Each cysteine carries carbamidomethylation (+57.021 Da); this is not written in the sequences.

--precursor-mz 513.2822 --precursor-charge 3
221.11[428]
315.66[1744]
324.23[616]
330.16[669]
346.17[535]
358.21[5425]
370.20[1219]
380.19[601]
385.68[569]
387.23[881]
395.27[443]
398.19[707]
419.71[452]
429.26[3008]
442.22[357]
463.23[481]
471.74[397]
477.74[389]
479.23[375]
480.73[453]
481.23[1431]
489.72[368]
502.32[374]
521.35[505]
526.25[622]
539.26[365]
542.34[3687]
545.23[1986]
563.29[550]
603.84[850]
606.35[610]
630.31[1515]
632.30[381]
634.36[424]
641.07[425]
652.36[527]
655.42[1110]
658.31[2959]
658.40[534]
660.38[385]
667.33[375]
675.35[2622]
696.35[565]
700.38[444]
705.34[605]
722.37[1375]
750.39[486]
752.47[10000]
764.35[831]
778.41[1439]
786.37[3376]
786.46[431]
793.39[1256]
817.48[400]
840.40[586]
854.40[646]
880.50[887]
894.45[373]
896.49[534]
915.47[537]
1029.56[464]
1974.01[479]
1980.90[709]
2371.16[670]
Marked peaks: 358.21 y4; 542.34 y6 +LA; 655.42 y7 +L; 752.47 y8 +P; 398.19 b3 +M[Oxidation]LH; 545.23 b4 +M[Oxidation]; 658.31 b5 +I; 786.37 b6 +Q; 442.22 b7^2 +P; 696.35 b13^2; 481.23 b4-64; 722.37 b6-64; 370.20 a3; 395.27 internal PLLA; 526.25 internal HM[Oxidation]IQ
Hits:
1) M[Oxidation]LHM[Oxidation]IQPLLAPGGK, 0.99
PTMs: oxidation on M1 and oxidation on M4 | Calculated monoisotopic mass: 1536.8156 Da | Error: +5.9 ppm | Explained intensity: 51% | Cleavages seen: 8 of 13 | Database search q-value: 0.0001 | Source protein: Isoamyl acetate-hydrolyzing esterase 1 (AM587_10006427, W2MNL8) | Protein positions: 112-125 | Measured neutral mass: 1536.825 Da

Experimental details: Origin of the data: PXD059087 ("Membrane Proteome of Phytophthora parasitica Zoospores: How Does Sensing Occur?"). Species sampled: Phytophthora nicotianae. Sample conditions: material: zoospore flagella membrane fraction; time: zoospore stage; medium: V8 liquid medium, then 2% water agar for 7 days, zoospores released in water; extract: membrane-enriched (Mem-PER), SDS-PAGE gel band in-gel tryptic digest. The protease used was trypsin. Analysis was carried out on timsTOF Pro.